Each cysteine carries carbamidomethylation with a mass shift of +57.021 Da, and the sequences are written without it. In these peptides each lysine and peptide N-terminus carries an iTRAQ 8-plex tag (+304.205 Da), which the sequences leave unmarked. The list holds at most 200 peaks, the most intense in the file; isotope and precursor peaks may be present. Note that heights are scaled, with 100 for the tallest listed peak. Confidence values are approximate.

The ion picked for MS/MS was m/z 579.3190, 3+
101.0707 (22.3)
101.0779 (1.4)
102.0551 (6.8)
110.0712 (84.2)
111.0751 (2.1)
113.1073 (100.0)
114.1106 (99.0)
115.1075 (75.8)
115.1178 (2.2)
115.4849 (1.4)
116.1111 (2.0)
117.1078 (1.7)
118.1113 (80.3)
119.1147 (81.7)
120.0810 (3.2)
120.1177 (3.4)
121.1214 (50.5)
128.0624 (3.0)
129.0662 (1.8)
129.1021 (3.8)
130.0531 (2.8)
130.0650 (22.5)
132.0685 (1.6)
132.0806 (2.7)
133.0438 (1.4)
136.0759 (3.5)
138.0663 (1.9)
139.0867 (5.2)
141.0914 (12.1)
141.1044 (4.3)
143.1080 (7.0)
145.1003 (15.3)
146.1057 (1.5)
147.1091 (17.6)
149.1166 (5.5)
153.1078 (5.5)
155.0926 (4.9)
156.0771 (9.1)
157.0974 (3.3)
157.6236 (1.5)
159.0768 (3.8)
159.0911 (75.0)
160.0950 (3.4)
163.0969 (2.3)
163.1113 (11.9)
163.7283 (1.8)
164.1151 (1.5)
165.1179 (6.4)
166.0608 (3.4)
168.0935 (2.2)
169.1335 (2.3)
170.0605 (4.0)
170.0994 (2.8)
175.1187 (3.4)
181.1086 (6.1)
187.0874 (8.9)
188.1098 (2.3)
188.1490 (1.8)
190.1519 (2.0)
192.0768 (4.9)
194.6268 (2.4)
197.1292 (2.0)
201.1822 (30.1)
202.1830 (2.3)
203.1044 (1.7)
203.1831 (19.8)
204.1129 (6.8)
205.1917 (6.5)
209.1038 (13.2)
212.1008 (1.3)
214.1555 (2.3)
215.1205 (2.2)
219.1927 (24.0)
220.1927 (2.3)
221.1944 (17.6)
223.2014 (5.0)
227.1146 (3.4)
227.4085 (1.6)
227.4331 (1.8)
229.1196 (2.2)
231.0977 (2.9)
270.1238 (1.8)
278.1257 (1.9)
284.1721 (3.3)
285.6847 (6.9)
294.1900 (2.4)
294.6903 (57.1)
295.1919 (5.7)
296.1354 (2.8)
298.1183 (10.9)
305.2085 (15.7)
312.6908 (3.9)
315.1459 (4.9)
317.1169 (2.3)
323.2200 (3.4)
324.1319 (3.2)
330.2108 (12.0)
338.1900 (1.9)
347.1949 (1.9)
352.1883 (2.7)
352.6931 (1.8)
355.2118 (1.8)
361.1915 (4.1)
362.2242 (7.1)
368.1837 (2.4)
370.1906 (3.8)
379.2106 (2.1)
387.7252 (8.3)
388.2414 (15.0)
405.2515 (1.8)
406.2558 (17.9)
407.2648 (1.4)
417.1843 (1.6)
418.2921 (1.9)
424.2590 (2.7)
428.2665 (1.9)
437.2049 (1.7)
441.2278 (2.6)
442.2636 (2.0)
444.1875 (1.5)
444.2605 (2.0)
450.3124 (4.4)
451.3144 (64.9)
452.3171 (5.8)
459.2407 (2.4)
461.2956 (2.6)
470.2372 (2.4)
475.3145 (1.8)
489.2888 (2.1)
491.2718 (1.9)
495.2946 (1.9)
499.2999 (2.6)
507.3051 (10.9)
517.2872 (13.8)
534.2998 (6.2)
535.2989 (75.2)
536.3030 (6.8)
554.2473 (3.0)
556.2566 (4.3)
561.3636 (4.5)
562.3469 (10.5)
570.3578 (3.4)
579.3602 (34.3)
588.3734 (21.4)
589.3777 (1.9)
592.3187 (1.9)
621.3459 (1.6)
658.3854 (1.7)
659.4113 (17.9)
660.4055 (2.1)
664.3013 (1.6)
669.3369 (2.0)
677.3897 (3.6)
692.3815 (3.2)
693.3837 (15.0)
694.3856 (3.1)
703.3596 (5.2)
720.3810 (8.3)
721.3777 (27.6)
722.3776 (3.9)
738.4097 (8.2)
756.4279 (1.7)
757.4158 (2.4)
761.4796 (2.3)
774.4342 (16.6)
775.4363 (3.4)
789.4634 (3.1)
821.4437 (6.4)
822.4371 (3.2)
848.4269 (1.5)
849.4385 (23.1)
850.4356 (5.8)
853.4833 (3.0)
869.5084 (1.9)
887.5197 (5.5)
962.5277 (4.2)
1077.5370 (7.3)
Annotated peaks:
  451.3144 y1
  588.3734 y2
  294.6903 y2++
  659.4113 y3
  330.2108 y3++
  774.4342 y4
  387.7252 y4++
  887.5197 y5
  444.2605 y5++
  406.2558 b1
  535.2989 b2
  721.3777 b3
  849.4385 b4
  962.5277 b5
  1077.5370 b6
  756.4279 y4-H2O
  757.4158 y4-NH3
  379.2106 y4-NH3++
  517.2872 b2-H2O
  703.3596 b3-H2O
  507.3051 a2
  693.3837 a3
  821.4437 a4
  181.1086 AH-CO internal
  209.1038 AH internal
  315.1459 WQ internal
  444.1875 EWQ internal
  101.0707 imm. Q
  102.0551 imm. E
  110.0712 imm. H
  159.0911 imm. W
  305.2085 tag ion
  113.1073 tag reporter
  114.1106 tag reporter
  115.1075 tag reporter
  115.1178 tag reporter
  116.1111 tag reporter
  117.1078 tag reporter
  118.1113 tag reporter
  119.1147 tag reporter
  120.1177 tag reporter
  121.1214 tag reporter
  111.0751 imm. H isotope
  160.0950 imm. W isotope
  295.1919 y2++ isotope
  452.3171 y1 isotope
  536.3030 b2 isotope
  589.3777 y2 isotope
  694.3856 a3 isotope
  722.3776 b3 isotope
  775.4363 y4 isotope
  850.4356 b4 isotope
Proposed sequence: TEWQLN(deam)AHK - 0.99
Precursor error: -9.4 ppm | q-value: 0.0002

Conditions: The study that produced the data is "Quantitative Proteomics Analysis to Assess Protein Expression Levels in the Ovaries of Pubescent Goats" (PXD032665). Sample origin: Capra hircus. Sample details: strain: Anhui white goat; material: ovary; itraq mix: prepubertal and pubertal ovaries. Digestion was done with trypsin. For these measurements the instrument was Q Exactive HF.